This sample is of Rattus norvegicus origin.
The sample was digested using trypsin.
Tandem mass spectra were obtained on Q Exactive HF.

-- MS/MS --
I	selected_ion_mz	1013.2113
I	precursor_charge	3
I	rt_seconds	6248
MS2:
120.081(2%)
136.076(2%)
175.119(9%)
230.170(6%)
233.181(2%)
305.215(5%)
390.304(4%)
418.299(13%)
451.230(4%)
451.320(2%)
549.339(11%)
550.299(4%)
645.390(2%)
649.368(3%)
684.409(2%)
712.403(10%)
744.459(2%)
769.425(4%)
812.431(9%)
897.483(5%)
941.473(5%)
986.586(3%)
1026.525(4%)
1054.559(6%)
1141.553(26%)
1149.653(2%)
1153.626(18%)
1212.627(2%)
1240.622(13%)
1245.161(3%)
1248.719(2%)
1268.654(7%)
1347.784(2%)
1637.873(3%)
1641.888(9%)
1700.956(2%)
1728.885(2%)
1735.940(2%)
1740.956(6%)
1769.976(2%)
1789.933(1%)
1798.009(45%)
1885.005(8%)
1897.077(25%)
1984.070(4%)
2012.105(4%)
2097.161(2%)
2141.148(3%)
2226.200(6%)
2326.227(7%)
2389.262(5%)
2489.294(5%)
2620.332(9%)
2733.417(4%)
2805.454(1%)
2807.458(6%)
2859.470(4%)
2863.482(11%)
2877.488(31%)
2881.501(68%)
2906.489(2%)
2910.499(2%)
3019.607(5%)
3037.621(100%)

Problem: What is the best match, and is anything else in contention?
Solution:
1. [TMTpro]-LMYGQEDVPK[TMTpro]DVLEYVVFER, 0.99

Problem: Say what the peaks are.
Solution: 120.081 -> F immonium | 136.076 -> Y immonium | 175.119 -> y1 | 305.215 -> intact tag | 390.304 -> a1 | 418.299 -> b1 | 451.230 -> y3 | 549.339 -> b2 | 550.299 -> y4 | 645.390 -> internal PK[TMTpro]D | 649.368 -> y5 | 684.409 -> a3 | 712.403 -> b3 | 744.459 -> internal DVPK[TMTpro] | 769.425 -> b4 | 812.431 -> y6 | 897.483 -> b5 | 941.473 -> y7 | 986.586 -> internal PK[TMTpro]DVLE | 1026.525 -> b6 | 1054.559 -> y8 | 1141.553 -> b7 | 1153.626 -> y9 | 1212.627 -> a8 | 1240.622 -> b8 | 1268.654 -> y10 | 1700.956 -> y11 | 1769.976 -> b10 | 1798.009 -> y12 | 1885.005 -> b11 | 1897.077 -> y13 | 1984.070 -> b12 | 2012.105 -> y14 | 2097.161 -> b13 | 2141.148 -> y15 | 2226.200 -> b14 | 2326.227 -> y17 | 2389.262 -> b15 | 2489.294 -> y18 | 2620.332 -> y19 | 3037.621 -> p